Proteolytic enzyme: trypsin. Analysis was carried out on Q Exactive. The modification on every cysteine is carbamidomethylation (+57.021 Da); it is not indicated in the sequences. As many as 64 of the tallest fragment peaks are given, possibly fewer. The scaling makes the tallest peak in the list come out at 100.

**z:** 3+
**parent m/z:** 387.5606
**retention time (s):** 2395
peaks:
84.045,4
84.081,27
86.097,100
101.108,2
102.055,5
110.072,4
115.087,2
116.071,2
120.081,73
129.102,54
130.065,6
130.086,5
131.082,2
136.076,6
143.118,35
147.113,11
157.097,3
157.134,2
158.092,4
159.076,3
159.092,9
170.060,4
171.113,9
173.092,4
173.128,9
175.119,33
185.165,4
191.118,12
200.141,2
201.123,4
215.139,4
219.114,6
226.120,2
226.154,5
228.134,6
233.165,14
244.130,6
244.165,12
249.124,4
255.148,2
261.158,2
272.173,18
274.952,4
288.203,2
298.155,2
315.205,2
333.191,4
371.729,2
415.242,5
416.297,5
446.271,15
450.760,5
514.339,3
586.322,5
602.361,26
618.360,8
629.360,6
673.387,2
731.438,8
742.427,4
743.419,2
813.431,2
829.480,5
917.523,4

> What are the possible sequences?
LFASLDKAAPK [high]

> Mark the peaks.
84.081 immonium K-NH3 | 86.097 immonium L/I | 101.108 immonium K | 120.081 immonium F | 129.102 y1-H2O | 130.086 y1-NH3 | 147.113 y1 | 226.154 y2-H2O | 233.165 a2 | 244.165 y2 | 261.158 b2 | 315.205 y3 | 371.729 y7++ | 415.242 y8++ | 450.760 y9++ | 514.339 y5 | 629.360 y6 | 829.480 y8 | 917.523 b9

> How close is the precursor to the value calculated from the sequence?
Computed m/z 387.5606, giving -0.1 ppm error.